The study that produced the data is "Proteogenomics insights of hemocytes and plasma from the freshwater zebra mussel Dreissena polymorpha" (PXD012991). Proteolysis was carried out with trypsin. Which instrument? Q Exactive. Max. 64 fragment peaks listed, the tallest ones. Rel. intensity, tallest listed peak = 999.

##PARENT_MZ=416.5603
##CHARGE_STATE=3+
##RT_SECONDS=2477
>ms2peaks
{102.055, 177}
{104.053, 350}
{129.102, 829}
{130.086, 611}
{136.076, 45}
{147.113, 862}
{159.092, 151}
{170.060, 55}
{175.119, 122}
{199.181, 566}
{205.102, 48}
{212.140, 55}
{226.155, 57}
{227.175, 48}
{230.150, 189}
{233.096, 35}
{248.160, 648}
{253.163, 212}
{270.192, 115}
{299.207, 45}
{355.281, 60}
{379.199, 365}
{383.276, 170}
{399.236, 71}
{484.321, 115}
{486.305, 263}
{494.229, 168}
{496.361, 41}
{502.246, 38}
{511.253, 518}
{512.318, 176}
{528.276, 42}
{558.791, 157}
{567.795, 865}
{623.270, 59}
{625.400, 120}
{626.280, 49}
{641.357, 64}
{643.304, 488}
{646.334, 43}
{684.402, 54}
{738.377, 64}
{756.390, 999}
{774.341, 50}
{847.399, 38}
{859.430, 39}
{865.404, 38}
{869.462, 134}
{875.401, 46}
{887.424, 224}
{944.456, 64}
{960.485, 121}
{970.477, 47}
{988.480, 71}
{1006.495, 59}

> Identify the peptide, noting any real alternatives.
LIRLEEDMTK
Posterior probability: 99%
Lower-ranked matches: none found

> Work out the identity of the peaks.
567.80 -> y9^2+ | 147.11 -> y1 | 129.10 -> y1-H2O | 248.16 -> y2 | 130.09 -> y1-NH3 | 199.18 -> a2 | 511.25 -> y8^2+ | 379.20 -> y3 | 104.05 -> immonium M | 230.15 -> y2-H2O | 102.06 -> immonium E | 512.32 -> int(IRLE) | 383.28 -> b3 | 494.23 -> y4 | 558.79 -> y9-H2O^2+ | 625.40 -> b5 | 270.19 -> int(IR) | 399.24 -> int(RLE) | 355.28 -> a3 | 623.27 -> y5 | 227.18 -> b2 | 205.10 -> int(MT-CO) | 528.28 -> int(RLEE) | 496.36 -> b4 | 865.40 -> y7 | 502.25 -> y8-H2O^2+ | 233.10 -> int(MT)